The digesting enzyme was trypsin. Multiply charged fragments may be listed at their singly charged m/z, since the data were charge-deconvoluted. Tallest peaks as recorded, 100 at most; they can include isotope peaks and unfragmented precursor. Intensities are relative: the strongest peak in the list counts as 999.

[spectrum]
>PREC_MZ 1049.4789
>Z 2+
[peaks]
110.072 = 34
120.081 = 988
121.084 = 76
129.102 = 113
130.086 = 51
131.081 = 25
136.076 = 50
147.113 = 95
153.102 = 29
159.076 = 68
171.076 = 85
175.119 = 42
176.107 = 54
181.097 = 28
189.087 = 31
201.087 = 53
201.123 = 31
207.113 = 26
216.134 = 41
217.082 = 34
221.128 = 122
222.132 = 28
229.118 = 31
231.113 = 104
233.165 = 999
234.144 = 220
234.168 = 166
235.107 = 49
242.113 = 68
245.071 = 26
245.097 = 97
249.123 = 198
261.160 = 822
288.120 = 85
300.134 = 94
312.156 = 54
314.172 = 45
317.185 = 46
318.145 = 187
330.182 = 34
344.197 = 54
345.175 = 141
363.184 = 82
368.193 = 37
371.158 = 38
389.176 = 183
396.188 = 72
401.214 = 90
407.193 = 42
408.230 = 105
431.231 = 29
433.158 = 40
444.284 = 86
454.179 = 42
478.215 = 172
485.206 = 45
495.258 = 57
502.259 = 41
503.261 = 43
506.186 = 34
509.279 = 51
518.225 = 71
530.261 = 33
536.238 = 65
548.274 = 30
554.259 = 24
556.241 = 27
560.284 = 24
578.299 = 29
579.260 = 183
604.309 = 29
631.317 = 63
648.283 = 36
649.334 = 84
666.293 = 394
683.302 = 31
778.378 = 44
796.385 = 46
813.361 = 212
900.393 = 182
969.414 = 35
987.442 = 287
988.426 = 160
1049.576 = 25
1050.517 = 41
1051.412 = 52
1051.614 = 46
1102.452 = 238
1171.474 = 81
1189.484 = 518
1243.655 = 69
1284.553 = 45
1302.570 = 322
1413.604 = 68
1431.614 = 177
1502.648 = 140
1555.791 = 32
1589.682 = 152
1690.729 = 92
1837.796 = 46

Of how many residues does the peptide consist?
It contains 19 residues.

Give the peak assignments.
y1 at 147.113, y2 at 234.144, y3 at 363.184, y4 at 478.215, y5 at 579.260, y6 at 666.293, y7 at 813.361, y8 at 900.393, y10 at 1102.452, y11 at 1189.484, y12 at 1302.570, y13 at 1431.614, y14 at 1502.648, y15 at 1589.682, y16 at 1690.729, y17 at 1837.796, b2 at 261.160, b3 at 408.230, b4 at 509.279, b7 at 796.385, y1-H2O at 129.102, y1-NH3 at 130.086, y2-H2O at 216.134, y3-H2O at 345.175, y6-H2O at 648.283, y9-H2O at 969.414, y11-H2O at 1171.474, y12-H2O at 1284.553, y13-H2O at 1413.604, b5-H2O at 578.299, b6-H2O at 649.334, b7-H2O at 778.378, a2 at 233.165, int(SA-CO) at 131.081, int(SA) at 159.076, int(TS-H2O) at 171.076, int(TS) at 189.087, int(AE) at 201.087, int(LS) at 201.123, int(SF-CO) at 207.113, int(TD) at 217.082, int(FT-CO) at 221.128, int(FT-H2O) at 231.113, int(SF) at 235.107, int(FT) at 249.123, int(SAE) at 288.120, int(AEL) at 314.172, int(FTSA) at 407.193, int(STDE) at 433.158, Imm-F at 120.081, Imm-F M+1 at 121.084, int(FT-CO) M+1 at 222.132, a2 M+1 at 234.168

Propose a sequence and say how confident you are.
FIFTSAELSDSSFSTDESK
Assignment confidence: high, 99%
Also possible: nothing close